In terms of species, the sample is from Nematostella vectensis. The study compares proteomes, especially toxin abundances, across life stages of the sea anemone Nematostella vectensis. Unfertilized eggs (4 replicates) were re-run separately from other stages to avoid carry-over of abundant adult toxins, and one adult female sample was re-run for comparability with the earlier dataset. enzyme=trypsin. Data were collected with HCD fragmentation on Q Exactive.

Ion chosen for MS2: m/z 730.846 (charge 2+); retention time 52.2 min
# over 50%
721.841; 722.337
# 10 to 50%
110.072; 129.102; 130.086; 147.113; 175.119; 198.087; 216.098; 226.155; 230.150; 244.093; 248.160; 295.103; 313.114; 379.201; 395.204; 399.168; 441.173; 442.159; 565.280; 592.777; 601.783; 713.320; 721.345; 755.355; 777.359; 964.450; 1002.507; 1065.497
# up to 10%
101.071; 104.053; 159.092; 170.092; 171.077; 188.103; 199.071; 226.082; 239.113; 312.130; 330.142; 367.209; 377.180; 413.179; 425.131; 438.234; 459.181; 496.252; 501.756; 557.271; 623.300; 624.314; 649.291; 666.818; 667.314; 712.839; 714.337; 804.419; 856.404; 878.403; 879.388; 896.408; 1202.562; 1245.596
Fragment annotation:
722.337  precursor-NH3(2+)
721.841  precursor-H2O(2+)
248.160  y2
129.102  y1-H2O
1002.507  y8
777.359  y6
226.155  internal-PK
565.280  y4
147.113  y1
441.173  b4-H2O
313.114  b3-NH3
130.086  y1-NH3
216.098  b2
244.093  internal-NE
755.355  internal-PKPDWM
442.159  b4-NH3
198.087  b2-H2O
379.201  y3
399.168  internal-PDW
230.150  y2-H2O
667.314  y11(2+) M+1
101.071  a1
879.388  b8-NH3
459.181  b4
624.314  internal-PKPDW
312.130  b3-H2O
104.053  immonium M
666.818  y11(2+)
896.408  b8
159.092  immonium W
623.300  y10(2+)
188.103  a2
1245.596  y10
878.403  b8-H2O
438.234  internal-PKPD
330.142  b3
199.071  b2-NH3
501.756  y8(2+)
226.082  internal-NE-H2O
557.271  y9-H2O(2+)
Peptide matches:
- QSNEPKPDWMTK - 0.99
Modifications: none; Molecular formula: C63H97N17O21S; Protein match: Uncharacterized protein (NEMVEDRAFT_v1g233305, A7SK16); Residues: 349-360; Measured neutral mass: 1459.677 Da; Residues the ladder does not order: P5-K6, P7-D8